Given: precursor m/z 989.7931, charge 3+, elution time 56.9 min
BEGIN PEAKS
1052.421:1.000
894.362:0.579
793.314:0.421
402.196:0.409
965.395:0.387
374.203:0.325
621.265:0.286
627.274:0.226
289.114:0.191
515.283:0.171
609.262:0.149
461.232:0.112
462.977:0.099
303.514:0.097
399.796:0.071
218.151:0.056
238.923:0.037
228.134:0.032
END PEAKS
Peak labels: 218.151 is y2 +AK; 461.232 is y5 +AGD; 621.265 is y6 +C(cam); 793.314 is y8 +GD; 894.362 is y9 +T; 965.395 is y10 +A; 1052.421 is y11 +S; 289.114 is b3 +SSN; 402.196 is b4 +I; 515.283 is b5 +I; 374.203 is a4; 228.134 is int(NI)
Plausible peptides:
  SSNIIPSAGQADLYGGIGDVSATGDC(cam)AGDAK	fairly confident
Modified residues: carbamidomethylation on C26; Formula: C122H195N35O49S; Share of listed intensity explained: 85%; Bonds covered: 10 of 30; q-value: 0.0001; Protein: Golgi apparatus protein 1 (CHLRE_01g005050v5, A8JFZ2); Stretches of unproven order: S1-N3, P6-V20, G24-D25, A27-D29, A30-K31

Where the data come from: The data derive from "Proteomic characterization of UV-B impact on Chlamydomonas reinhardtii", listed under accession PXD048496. Source species: Chlamydomonas reinhardtii. Conditions of this sample: material: cells, membrane-enriched pellet; treatment: control (UV-B blocked); time: 16 h; medium: High Salt Medium. Enzyme used for proteolysis: trypsin. Source instrument: Q Exactive HF.